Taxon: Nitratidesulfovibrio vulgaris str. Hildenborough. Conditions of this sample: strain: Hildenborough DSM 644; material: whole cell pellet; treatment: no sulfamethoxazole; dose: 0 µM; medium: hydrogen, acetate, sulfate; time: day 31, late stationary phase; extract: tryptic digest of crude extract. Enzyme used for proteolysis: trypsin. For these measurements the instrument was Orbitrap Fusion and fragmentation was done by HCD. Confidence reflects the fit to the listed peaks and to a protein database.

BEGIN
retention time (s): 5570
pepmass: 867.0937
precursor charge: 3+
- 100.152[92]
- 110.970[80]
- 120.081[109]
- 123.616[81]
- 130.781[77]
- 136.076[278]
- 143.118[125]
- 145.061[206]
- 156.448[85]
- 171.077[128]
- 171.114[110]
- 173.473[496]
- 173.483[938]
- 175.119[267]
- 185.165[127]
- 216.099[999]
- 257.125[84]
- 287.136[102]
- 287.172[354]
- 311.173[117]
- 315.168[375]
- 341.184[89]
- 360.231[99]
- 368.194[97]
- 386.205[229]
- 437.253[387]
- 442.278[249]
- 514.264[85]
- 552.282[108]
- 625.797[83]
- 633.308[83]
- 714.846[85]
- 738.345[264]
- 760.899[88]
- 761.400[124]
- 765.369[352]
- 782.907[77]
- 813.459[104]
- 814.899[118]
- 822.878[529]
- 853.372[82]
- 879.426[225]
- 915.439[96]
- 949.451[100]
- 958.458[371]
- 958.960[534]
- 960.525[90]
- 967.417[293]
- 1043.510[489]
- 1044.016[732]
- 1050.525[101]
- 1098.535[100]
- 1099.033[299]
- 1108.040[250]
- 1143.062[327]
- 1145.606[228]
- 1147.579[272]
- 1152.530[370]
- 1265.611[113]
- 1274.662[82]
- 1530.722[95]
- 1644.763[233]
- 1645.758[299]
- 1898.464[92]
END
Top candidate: SGAVAQGLSAIN(deam)TYLGKNDADDYVR
Estimated probability: 99%
Mods: deamidation on N12 | Calculated monoisotopic mass: 2598.2562 Da | Matched intensity: 67% | Source protein: Adenylyl-sulphate reductase, alpha subunit (aprA, Q72DT2) | Position in protein: 67-91 | Observed mass: 2598.259 Da | Residues the ladder does not order: S1-G2, G7-L8, S9-A10, G16-K17, A20-D21, Y23-V24
Peak labels: 136.076 immonium Y; 143.118 internal AV-CO; 145.061 b2; 171.114 internal AV; 175.119 y1; 216.099 b3; 257.125 internal AQG; 287.172 a4; 315.168 b4; 368.194 b5-H2O; 386.205 b5; 437.253 y3; 514.264 b6; 552.282 y4; 633.308 y11++; 714.846 y12++; 738.345 y6; 765.369 y13++; 822.878 y14++; 853.372 y7; 879.426 y15++; 949.451 y17-H2O++; 958.458 y17++; 958.960 y17++ isotope; 967.417 y8; 1043.510 y19++; 1044.016 y19++ isotope; 1098.535 y20-H2O++; 1099.033 y20-NH3++; 1143.062 y21++; 1152.530 y10; 1265.611 y11; 1644.763 y14; 1645.758 y14 isotope